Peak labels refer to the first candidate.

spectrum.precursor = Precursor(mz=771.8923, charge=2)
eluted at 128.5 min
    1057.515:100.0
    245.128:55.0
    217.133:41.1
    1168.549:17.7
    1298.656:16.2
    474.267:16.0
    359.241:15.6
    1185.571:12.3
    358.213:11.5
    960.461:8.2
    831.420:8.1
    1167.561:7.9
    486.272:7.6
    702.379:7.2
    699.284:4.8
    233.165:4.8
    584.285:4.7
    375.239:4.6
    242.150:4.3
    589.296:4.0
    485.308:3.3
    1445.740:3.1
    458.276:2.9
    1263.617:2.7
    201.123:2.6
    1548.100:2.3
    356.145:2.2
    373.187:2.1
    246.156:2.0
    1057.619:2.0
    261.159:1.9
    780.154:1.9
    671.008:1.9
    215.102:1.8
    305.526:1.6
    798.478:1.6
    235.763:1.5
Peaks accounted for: [(246.156, "y2 +AR"), (359.241, "y3 +I"), (474.267, "y4 +D"), (589.296, "y5 +D"), (702.379, "y6 +I"), (831.420, "y7 +E"), (960.461, "y8 +E"), (1057.515, "y9 +P"), (1185.571, "y10 +Q"), (1298.656, "y11 +I"), (1445.740, "y12 +F"), (245.128, "b2 +PF"), (358.213, "b3 +I"), (486.272, "b4 +Q"), (1167.561, "y10-18"), (1168.549, "y10-17"), (584.285, "y10-18^2"), (217.133, "a2"), (458.276, "a4"), (233.165, "FI-28 internal"), (242.150, "IQ internal"), (261.159, "FI internal"), (356.145, "PEE internal"), (699.284, "PEEIDD internal")]
Rank 1: PFIQPEEIDDIAR (very strong)
Modified residues: none
Chemical formula: C69H107N17O23
Error: -1.6 ppm
Cleavages seen: 11 of 12
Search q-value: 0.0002
Protein match: 2-C-methyl-D-erythritol 4-phosphate cytidylyltransferase (ispD, Q8KCU3)
Precursor neutral mass: 1541.770 Da
Stretches of unproven order: A12-R13

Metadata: Species sampled: Chlorobaculum tepidum TLS. Sample details: material: whole cell lysate; time: 40 hours post incubation. The protein sample was treated with trypsin for digestion. Fragmentation used: HCD.